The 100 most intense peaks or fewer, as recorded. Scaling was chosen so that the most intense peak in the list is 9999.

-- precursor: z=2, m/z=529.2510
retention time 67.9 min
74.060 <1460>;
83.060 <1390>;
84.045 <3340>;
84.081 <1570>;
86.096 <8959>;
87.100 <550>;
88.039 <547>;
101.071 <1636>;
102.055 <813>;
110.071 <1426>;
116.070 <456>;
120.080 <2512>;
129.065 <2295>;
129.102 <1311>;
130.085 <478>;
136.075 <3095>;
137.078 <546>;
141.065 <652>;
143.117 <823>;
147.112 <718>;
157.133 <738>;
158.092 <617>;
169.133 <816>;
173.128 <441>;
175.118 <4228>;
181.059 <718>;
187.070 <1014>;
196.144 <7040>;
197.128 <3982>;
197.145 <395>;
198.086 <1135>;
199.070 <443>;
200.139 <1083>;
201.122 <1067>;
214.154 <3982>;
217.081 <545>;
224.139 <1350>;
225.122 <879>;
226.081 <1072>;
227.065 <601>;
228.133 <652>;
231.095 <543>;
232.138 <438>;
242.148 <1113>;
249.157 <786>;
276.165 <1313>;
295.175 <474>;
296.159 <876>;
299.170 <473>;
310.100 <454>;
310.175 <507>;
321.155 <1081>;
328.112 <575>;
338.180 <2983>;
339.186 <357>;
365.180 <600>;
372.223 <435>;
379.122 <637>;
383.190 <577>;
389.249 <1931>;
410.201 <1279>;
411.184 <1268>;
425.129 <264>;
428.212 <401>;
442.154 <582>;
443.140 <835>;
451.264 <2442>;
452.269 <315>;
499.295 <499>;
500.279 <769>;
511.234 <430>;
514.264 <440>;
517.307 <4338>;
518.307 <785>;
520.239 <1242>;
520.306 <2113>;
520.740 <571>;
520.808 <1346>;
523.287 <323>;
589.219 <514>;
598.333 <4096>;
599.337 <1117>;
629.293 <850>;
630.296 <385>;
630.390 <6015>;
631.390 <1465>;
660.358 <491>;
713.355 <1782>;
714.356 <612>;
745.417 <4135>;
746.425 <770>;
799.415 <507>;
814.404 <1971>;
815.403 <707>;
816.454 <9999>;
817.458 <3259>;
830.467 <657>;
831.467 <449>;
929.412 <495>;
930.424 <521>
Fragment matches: 175.118 (y_1 +R) | 338.180 (y_2 +Y) | 451.264 (y_3 +I) | 598.333 (y_4 +F) | 713.355 (y_5 +D) | 814.404 (y_6 +T) | 158.092 (y_1-NH3) | 321.155 (y_2-NH3) | 226.081 (b_2-H2O) | 227.065 (b_2-NH3) | 328.112 (b_3-NH3) | 442.154 (b_4-H2O) | 443.140 (b_4-NH3) | 589.219 (b_5-H2O) | 101.071 (a_1) | 520.239 (parent-H2O++) | 74.060 (immonium T) | 84.045 (immonium Q-NH3) | 86.096 (immonium L/I) | 88.039 (immonium D) | 120.080 (immonium F) | 136.075 (immonium Y) | 87.100 (immonium L/I isotope) | 137.078 (immonium Y isotope) | 339.186 (y_2 isotope) | 452.269 (y_3 isotope) | 520.740 (parent-H2O++ isotope) | 599.337 (y_4 isotope) | 714.356 (y_5 isotope) | 815.403 (y_6 isotope)
Best candidate: QDTDFIYR, 99%
Modifications: none
Molecular formula: C47H68N12O16
Calculated monoisotopic mass: 1056.4876 Da
Precursor mass error: -0.2 ppm
Species: Mytilus edulis
Probable second peptide in the scan: QIADIQLTR, charge 2, m/z 529.30; its peaks: 242.148 (b_2) | 276.165 (y_2) | 389.249 (y_3) | 428.212 (b_4) | 517.307 (y_4) | 630.390 (y_5) | 745.417 (y_6) | 816.454 (y_7)

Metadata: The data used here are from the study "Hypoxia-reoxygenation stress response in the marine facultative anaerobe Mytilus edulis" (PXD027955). The sample analysed here came from Mytilus edulis. The study tests how isolated mitochondria of the blue mussel respond to acute hypoxia-reoxygenation stress (10 min anoxia then 15 min reoxygenation) compared with normoxic controls. Enriched mitochondrial phosphoproteins were analysed by label-free LC-MS/MS in five biological replicates per condition. Conditions of this sample: material: digestive gland mitochondria; extract: phosphoprotein enrichment; treatment: hypoxia-reoxygenation (10 min anoxia, 15 min reoxygenation). The proteins were cleaved with trypsin. These spectra were measured on Q Exactive.